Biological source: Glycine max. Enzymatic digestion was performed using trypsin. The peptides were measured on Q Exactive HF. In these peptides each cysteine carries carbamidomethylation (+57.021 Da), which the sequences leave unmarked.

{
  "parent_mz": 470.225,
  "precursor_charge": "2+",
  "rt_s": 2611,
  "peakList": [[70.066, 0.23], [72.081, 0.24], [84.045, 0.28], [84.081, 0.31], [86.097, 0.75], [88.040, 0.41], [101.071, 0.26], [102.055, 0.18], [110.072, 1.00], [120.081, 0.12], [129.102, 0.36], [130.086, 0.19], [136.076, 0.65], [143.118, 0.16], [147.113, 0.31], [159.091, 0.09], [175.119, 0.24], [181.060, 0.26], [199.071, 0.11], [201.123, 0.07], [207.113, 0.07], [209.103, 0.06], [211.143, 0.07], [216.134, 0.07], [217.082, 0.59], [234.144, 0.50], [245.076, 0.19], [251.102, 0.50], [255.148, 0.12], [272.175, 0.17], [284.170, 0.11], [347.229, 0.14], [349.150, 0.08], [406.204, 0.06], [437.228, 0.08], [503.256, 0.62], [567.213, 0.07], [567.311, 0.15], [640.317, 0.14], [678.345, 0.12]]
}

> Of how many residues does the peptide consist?
8 residues long.

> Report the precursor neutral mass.
In daltons, 938.435, from (m/z − 1.00728) × 2.

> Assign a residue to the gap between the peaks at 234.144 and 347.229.
Taking the difference yields 113.085, in agreement with leucine or isoleucine (L/I), residue mass 113.084.

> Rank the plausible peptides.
{"DEQGYLSK": "99%"}

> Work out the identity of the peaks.
immonium L/I = 86.10; immonium Y = 136.08; a2+ = 217.08; y2+ = 234.14; a1+ = 88.04; y1-H2O+ = 129.10; y1+ = 147.11; immonium K-NH3 = 84.08; immonium E-H2O = 84.05; immonium Q = 101.07; y1-NH3+ = 130.09; b2+ = 245.08; immonium E = 102.06; y5+ = 567.31; y3+ = 347.23; y6-NH3+ = 678.35; internal-QGY = 349.15; y2-H2O+ = 216.13; internal-LS = 201.12